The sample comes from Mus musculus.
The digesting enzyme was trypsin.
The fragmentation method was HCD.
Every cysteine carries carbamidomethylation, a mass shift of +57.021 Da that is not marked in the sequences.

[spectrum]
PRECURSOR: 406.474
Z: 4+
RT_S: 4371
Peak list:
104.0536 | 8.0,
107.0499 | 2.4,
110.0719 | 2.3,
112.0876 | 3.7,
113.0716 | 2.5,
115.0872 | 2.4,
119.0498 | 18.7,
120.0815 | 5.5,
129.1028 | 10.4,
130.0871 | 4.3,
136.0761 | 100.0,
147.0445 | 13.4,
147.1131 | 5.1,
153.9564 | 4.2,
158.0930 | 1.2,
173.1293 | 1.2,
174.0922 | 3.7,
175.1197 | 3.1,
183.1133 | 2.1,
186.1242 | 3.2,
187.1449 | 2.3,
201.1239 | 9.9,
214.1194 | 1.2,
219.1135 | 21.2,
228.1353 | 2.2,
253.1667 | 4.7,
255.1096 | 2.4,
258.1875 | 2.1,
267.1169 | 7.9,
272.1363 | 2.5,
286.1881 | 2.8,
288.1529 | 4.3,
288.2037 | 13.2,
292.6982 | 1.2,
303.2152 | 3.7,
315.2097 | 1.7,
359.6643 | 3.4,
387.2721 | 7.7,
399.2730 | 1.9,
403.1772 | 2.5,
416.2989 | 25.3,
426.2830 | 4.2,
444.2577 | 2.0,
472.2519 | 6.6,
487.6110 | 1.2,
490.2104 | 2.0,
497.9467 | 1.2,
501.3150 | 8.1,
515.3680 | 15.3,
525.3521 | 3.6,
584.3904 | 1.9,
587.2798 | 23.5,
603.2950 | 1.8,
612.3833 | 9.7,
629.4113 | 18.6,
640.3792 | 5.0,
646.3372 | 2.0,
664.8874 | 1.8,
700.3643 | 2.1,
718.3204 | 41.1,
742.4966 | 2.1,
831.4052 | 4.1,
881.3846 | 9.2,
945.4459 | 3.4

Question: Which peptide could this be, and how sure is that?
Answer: YMDRSLDINVLRK
Estimated probability: 99%

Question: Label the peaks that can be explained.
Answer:
147.11 → y1 +K
303.22 → y2 +R
416.30 → y3 +L
515.37 → y4 +V
258.19 → y4++
629.41 → y5 +N
315.21 → y5++
742.50 → y6 +I
664.89 → y11++
881.38 → b7
129.10 → y1-H2O
130.09 → y1-NH3
286.19 → y2-NH3
399.27 → y3-NH3
612.38 → y5-NH3
267.12 → a2
173.13 → int(SL-CO)
183.11 → int(SL-H2O)
186.12 → int(NV-CO)
201.12 → int(SL)
214.12 → int(NV)
228.14 → int(IN)
272.14 → int(DR)
403.18 → int(MDR)
472.25 → int(DRSL)
490.21 → int(MDRS)
104.05 → imm(M)
112.09 → imm(R-NH3)
136.08 → imm(Y)

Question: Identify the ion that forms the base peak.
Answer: m/z 136.0761 is due to imm(Y), that is, the immonium ion of tyrosine.

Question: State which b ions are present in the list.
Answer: b7.